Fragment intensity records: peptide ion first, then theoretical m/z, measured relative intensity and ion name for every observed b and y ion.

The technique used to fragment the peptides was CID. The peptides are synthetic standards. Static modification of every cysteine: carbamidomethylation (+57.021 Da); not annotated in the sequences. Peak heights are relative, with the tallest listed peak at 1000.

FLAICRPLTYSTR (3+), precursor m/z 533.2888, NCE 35
175.119 | 4 = y1
261.160 | 169 = b2
276.167 | 2 = y2
314.158 | 2 = y5++
332.197 | 69 = b3
363.199 | 6 = y3
370.701 | 2 = y6++
381.210 | 10 = b6++
419.227 | 10 = y7++
429.736 | 3 = b7++
445.281 | 31 = b4
486.278 | 14 = b8++
497.277 | 24 = y8++
526.262 | 17 = y4
577.293 | 291 = y9++
605.312 | 7 = b5
618.334 | 3 = b10++
627.310 | 17 = y5
633.835 | 276 = y10++
661.850 | 6 = b11++
669.353 | 1000 = y11++
712.374 | 4 = b12++
725.895 | 69 = y12++
740.394 | 3 = y6
761.413 | 4 = b6
837.446 | 10 = y7
858.465 | 2 = b7
971.549 | 1 = b8
1072.597 | 1 = b9

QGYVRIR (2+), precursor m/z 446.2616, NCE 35
175.119 | 963 = y1
186.087 | 80 = b2
272.190 | 66 = y4++
288.203 | 584 = y2
302.664 | 33 = b5++
349.151 | 243 = b3
353.722 | 208 = y5++
359.206 | 201 = b6++
382.232 | 344 = y6++
448.219 | 6 = b4
543.373 | 260 = y4
604.320 | 402 = b5
706.436 | 194 = y5
717.404 | 1000 = b6
763.457 | 477 = y6

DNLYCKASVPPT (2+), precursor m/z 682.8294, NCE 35
217.118 | 70 = y2
230.077 | 17 = b2
314.171 | 675 = y3
343.161 | 19 = b3
350.205 | 9 = y7++
413.239 | 20 = y4
430.221 | 13 = y8++
433.197 | 6 = b7++
500.271 | 19 = y5
506.225 | 26 = b4
526.247 | 13 = b9++
568.294 | 84 = y10++
571.309 | 34 = y6
623.300 | 351 = b11++
625.316 | 279 = y11++
666.255 | 88 = b5
699.404 | 21 = y7
794.350 | 26 = b6
859.434 | 58 = y8
865.387 | 24 = b7
952.419 | 23 = b8
1022.498 | 33 = y9
1051.488 | 1000 = b9
1135.582 | 10 = y10
1148.541 | 15 = b10
1245.593 | 7 = b11

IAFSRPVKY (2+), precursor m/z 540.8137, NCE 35
182.081 | 330 = y1
185.128 | 247 = b2
288.169 | 20 = b5++
310.176 | 213 = y2
332.197 | 76 = b3
336.695 | 16 = b6++
375.219 | 23 = y6++
386.229 | 19 = b7++
409.245 | 39 = y3
419.229 | 104 = b4
448.753 | 1000 = y7++
450.277 | 676 = b8++
484.272 | 837 = y8++
506.297 | 194 = y4
575.330 | 229 = b5
662.398 | 110 = y5
672.383 | 39 = b6
749.430 | 319 = y6
771.451 | 532 = b7
896.499 | 736 = y7
899.546 | 371 = b8
967.536 | 160 = y8

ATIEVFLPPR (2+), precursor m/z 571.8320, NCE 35
173.092 | 2 = b2
175.119 | 21 = y1
272.172 | 9 = y2
286.176 | 4 = b3
315.192 | 1 = y5++
364.726 | 3 = y6++
369.224 | 1000 = y3
415.219 | 35 = b4
429.248 | 6 = y7++
482.309 | 125 = y4
485.790 | 71 = y8++
514.287 | 92 = b5
536.313 | 5 = y9++
629.377 | 214 = y5
661.356 | 83 = b6
728.445 | 73 = y6
774.440 | 460 = b7
857.488 | 39 = y7
871.492 | 5 = b8
968.545 | 4 = b9
970.572 | 9 = y8

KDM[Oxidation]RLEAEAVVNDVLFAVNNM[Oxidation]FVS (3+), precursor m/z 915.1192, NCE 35
274.136 | 5 = b4++
352.187 | 7 = y3
391.165 | 7 = b3
395.200 | 39 = b6++
430.718 | 26 = b7++
495.240 | 116 = b8++
499.222 | 43 = y4
530.758 | 149 = b9++
547.266 | 25 = b4
580.292 | 663 = b10++
613.265 | 36 = y5
629.827 | 279 = b11++
660.350 | 49 = b5
686.848 | 111 = b12++
727.308 | 233 = y6
744.362 | 238 = b13++
789.392 | 85 = b6
793.896 | 366 = b14++
826.376 | 171 = y7
850.438 | 876 = b15++
860.429 | 102 = b7
897.413 | 684 = y8
923.972 | 154 = b16++
959.491 | 469 = b17++
989.472 | 27 = b8
1009.025 | 1000 = b18++
1044.482 | 221 = y9
1060.509 | 73 = b9
1066.046 | 183 = b19++
1123.068 | 108 = b20++
1157.566 | 146 = y10
1159.578 | 74 = b10
1196.585 | 412 = b21++
1250.614 | 44 = y22++
1256.634 | 42 = y11
1258.646 | 31 = b11
1270.120 | 981 = b22++
1319.654 | 48 = b23++
1371.661 | 36 = y12
1372.689 | 25 = b12
1485.704 | 112 = y13
1487.716 | 38 = b13
1584.773 | 115 = y14
1586.784 | 75 = b14
1683.841 | 17 = y15
1699.868 | 1 = b15
1754.878 | 10 = y16
1883.921 | 2 = y17
1954.958 | 2 = y18

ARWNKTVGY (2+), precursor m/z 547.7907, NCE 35
182.081 | 150 = y1
228.146 | 118 = b2
239.103 | 228 = y2
264.638 | 7 = b4++
284.160 | 18 = y5++
328.685 | 147 = b5++
338.171 | 118 = y3
341.182 | 10 = y6++
379.209 | 161 = b6++
428.743 | 572 = b7++
434.222 | 53 = y7++
439.219 | 94 = y4
457.254 | 163 = b8++
512.272 | 46 = y8++
528.268 | 264 = b4
567.314 | 67 = y5
656.363 | 1000 = b5
681.357 | 23 = y6
757.410 | 264 = b6
856.479 | 226 = b7
867.436 | 104 = y7
913.500 | 51 = b8
1023.537 | 1 = y8

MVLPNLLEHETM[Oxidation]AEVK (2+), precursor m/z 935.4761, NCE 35
344.200 | 16 = b3
375.224 | 6 = y3
441.253 | 3 = b4
446.261 | 17 = y4
480.726 | 1 = y8++
524.286 | 1 = b9++
545.248 | 2 = y9++
555.296 | 11 = b5
588.808 | 1 = b10++
593.296 | 16 = y5
601.790 | 3 = y10++
639.332 | 3 = b11++
658.332 | 9 = y11++
668.380 | 41 = b6
694.344 | 51 = y6
712.849 | 15 = b12++
715.353 | 24 = y12++
748.368 | 37 = b13++
763.880 | 1000 = y13++
781.464 | 42 = b7
812.889 | 62 = b14++
820.422 | 370 = y14++
823.387 | 57 = y7
862.423 | 16 = b15++
869.956 | 23 = y15++
910.507 | 32 = b8
960.445 | 140 = y8
1047.566 | 39 = b9
1089.488 | 155 = y9
1176.608 | 46 = b10
1202.572 | 121 = y10
1277.656 | 29 = b11
1315.656 | 35 = y11
1424.691 | 29 = b12
1429.699 | 22 = y12
1495.728 | 23 = b13
1526.752 | 162 = y13
1624.771 | 113 = b14
1639.836 | 12 = y14
1723.839 | 40 = b15
1738.904 | 1 = y15

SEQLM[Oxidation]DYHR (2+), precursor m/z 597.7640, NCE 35
175.119 | 120 = y1
217.082 | 231 = b2
312.178 | 453 = y2
345.140 | 435 = b3
369.155 | 28 = y5++
425.697 | 50 = y6++
458.225 | 442 = b4
475.241 | 567 = y3
489.727 | 1000 = y7++
554.248 | 142 = y8++
590.268 | 712 = y4
605.260 | 59 = b5
720.287 | 182 = b6
737.304 | 967 = y5
850.388 | 981 = y6
883.350 | 114 = b7
978.446 | 288 = y7
1020.409 | 494 = b8
1107.489 | 2 = y8

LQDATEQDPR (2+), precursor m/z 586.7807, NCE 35
175.119 | 31 = y1
242.150 | 135 = b2
272.172 | 909 = y2
357.177 | 75 = b3
373.177 | 3 = y6++
387.199 | 55 = y3
428.214 | 53 = b4
466.209 | 6 = y8++
515.257 | 84 = y4
529.262 | 33 = b5
530.239 | 78 = y9++
644.300 | 108 = y5
658.304 | 59 = b6
745.348 | 188 = y6
786.363 | 52 = b7
816.385 | 127 = y7
901.390 | 1000 = b8
931.412 | 650 = y8
998.443 | 2 = b9
1059.470 | 2 = y9

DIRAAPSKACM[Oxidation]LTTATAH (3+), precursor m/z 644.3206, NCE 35
193.113 | 5 = b3++
227.114 | 153 = y2
229.118 | 51 = b2
264.150 | 5 = b5++
301.151 | 12 = y6++
328.162 | 91 = y3
356.193 | 12 = b7++
385.219 | 164 = b3
399.199 | 88 = y4
420.240 | 43 = b8++
431.210 | 34 = y8++
455.759 | 82 = b9++
456.257 | 170 = b4
500.246 | 196 = y5
511.226 | 141 = y9++
527.294 | 1000 = b5
535.774 | 65 = b10++
546.744 | 109 = y10++
601.294 | 562 = y6
609.292 | 246 = b11++
610.792 | 132 = y11++
654.308 | 34 = y12++
665.834 | 85 = b12++
702.834 | 144 = y13++
711.378 | 305 = b7
714.378 | 332 = y7
716.358 | 154 = b13++
738.353 | 59 = y14++
766.882 | 105 = b14++
773.871 | 181 = y15++
802.400 | 116 = b15++
839.473 | 842 = b8
852.924 | 135 = b16++
861.413 | 280 = y8
888.443 | 830 = b17++
908.464 | 10 = y17++
910.510 | 145 = b9
1021.444 | 100 = y9
1070.541 | 22 = b10
1092.481 | 81 = y10
1217.577 | 12 = b11
1220.576 | 6 = y11
1307.608 | 7 = y12
1330.661 | 21 = b12
1404.661 | 1 = y13
1431.708 | 3 = b13

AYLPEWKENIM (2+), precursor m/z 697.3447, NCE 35
235.108 | 139 = b2
263.142 | 975 = y2
348.192 | 305 = b3
377.185 | 49 = y3
445.245 | 61 = b4
506.228 | 86 = y4
509.256 | 180 = b8++
523.752 | 731 = y8++
566.277 | 383 = b9++
574.287 | 191 = b5
580.294 | 442 = y9++
622.819 | 1000 = b10++
634.323 | 350 = y5
760.366 | 135 = b6
820.402 | 106 = y6
888.461 | 13 = b7
949.445 | 43 = y7
1017.504 | 108 = b8
1046.498 | 734 = y8
1131.547 | 941 = b9
1159.582 | 82 = y9
1244.631 | 107 = b10

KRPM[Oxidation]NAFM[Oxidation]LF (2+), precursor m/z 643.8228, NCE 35
279.170 | 91 = y2
285.203 | 100 = b2
382.256 | 105 = b3
426.206 | 81 = y3
431.224 | 10 = b7++
504.741 | 288 = b8++
529.292 | 561 = b4
561.283 | 1000 = b9++
573.274 | 52 = y4
579.775 | 245 = y9++
714.372 | 71 = b6
758.354 | 9 = y6
861.440 | 102 = b7
1002.442 | 130 = y8
1008.475 | 102 = b8
1121.559 | 16 = b9
1158.543 | 19 = y9